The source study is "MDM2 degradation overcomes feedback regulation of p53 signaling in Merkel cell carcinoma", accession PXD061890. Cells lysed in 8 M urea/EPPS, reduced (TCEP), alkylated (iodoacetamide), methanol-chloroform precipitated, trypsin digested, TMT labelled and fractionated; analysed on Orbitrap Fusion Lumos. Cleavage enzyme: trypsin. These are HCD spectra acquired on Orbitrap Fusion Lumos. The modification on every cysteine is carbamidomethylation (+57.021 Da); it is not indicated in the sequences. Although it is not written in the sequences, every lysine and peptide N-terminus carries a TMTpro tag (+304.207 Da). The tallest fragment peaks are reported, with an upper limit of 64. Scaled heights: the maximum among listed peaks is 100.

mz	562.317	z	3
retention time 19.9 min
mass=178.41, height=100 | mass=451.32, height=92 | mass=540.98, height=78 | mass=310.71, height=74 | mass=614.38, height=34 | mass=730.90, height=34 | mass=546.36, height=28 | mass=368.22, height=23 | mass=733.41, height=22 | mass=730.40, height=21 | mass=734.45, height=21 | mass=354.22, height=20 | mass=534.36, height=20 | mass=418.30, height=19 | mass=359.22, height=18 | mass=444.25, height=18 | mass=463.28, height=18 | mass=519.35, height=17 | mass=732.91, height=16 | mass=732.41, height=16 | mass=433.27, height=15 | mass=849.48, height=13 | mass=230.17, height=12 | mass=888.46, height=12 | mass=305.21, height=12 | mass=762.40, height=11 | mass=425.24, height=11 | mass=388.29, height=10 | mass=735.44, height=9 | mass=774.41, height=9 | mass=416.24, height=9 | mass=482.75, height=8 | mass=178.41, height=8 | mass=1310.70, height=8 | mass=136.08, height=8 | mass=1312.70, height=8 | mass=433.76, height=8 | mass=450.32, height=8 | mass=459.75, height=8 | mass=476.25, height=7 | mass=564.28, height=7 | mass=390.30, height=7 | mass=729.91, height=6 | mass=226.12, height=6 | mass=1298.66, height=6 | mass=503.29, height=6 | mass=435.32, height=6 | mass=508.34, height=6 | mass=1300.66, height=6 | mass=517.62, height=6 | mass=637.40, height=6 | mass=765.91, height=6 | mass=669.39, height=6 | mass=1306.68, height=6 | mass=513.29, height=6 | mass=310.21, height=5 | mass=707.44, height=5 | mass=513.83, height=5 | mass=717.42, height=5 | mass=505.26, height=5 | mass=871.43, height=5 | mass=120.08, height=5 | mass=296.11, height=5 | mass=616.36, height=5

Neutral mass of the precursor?
1683.929 Da [(m/z − 1.00728) × 3].

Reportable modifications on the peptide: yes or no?
Yes, the following: oxidation on M2.

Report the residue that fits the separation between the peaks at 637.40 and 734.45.
The gap equals 97.05 and corresponds to proline (P), which has a residue mass of 97.05.

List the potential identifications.
LM[Oxidation]DRDPWK [confident]

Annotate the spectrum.
305.21	intact tag
359.22	y3-NH3²⁺
390.30	a1
416.24	y4-H2O²⁺
418.30	b1
425.24	y4²⁺
451.32	y1
476.25	b5²⁺
503.29	y5²⁺
540.98	precursor-CH4SO³⁺
616.36	b3-CH4SO
637.40	y2
717.42	y3-NH3
734.45	y3
849.48	y4

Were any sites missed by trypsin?
Yes; the enzyme missed 1, after R4.

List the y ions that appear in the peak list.
y1, y2, y3, y4 and y5.

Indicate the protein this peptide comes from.
Alpha-ketoglutarate-dependent dioxygenase alkB homolog 4 (ALKBH4, Q9NXW9), residues 91 to 98.

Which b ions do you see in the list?
b1 and b5.